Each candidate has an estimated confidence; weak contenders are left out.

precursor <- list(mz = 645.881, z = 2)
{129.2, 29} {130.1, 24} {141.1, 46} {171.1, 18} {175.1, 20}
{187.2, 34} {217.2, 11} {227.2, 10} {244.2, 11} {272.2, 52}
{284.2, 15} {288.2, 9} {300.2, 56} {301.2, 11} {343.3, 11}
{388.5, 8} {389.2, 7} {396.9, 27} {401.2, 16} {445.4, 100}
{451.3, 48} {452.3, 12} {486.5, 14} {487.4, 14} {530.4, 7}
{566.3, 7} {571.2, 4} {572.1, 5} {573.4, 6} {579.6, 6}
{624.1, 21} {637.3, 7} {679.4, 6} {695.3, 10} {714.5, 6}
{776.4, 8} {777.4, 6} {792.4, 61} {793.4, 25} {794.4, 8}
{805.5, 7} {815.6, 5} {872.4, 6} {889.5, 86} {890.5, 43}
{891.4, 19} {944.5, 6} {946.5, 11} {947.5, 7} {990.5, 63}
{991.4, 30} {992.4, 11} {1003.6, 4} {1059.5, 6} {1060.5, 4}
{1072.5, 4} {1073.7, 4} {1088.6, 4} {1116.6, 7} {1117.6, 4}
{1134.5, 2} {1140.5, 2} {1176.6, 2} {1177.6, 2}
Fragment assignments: 175.1: y1, 401.2: y3, 288.2: y2, 776.4: b7, 1116.6: b10, 872.4: b8-H2O, 572.1: y5, 1117.6: b10 M+1, 1088.6: a10, 1003.6: b9
Top hit: KTFKDVGNLLR
Confidence in the match: tentative

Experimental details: This one is from Homo sapiens. The study asks whether the two splice isoforms of CDC42, the ubiquitous (CDC42u) and the brain isoform (CDC42b), bind different partners. GFP-tagged constitutively active forms of each isoform, and a GFP-only control, were expressed in HEK cells and pulled down with GFP-Trap beads. Co-precipitated proteins were identified by LC-MS/MS with 4 replicates per condition. Peptides were generated by digestion with trypsin. Instrument: Orbitrap Fusion; fragmentation: HCD. Fragment tolerance: 0.5 m/z.